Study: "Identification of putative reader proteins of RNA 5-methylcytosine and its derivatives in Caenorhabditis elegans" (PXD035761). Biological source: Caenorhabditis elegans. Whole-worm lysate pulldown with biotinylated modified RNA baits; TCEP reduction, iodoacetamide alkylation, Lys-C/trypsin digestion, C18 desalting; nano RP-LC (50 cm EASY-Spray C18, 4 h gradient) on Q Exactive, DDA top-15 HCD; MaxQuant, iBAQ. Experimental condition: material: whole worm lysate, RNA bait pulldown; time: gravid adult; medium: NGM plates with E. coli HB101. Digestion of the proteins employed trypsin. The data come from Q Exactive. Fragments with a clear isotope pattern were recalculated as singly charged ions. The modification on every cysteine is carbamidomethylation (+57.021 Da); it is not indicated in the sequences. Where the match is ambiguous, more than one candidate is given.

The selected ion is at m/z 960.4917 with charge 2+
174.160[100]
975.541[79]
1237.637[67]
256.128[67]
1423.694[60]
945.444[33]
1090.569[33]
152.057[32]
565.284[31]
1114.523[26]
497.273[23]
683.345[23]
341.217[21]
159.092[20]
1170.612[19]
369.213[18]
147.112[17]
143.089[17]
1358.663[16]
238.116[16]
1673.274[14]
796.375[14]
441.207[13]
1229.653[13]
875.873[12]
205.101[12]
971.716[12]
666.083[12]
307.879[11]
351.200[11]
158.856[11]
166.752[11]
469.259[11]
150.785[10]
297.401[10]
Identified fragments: 147.112 y1, 159.092 imm(W), 238.116 b3-18, 256.128 b3, 341.217 a4, 351.200 b4-18, 369.213 b4, 497.273 b5, 565.284 y5, 683.345 b6, 945.444 b8, 975.541 y9, 1090.569 y10, 1237.637 y11, 1423.694 y12
Top candidate: PGTIQWFDPVTITTESK (99%)
Elemental formula: C88H134N20O28
Share of listed intensity explained: 58%
Bonds covered: 8 of 16
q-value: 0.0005
Protein match: WD_REPEATS_REGION domain-containing protein (CELE_F49D11.10, A7DT40)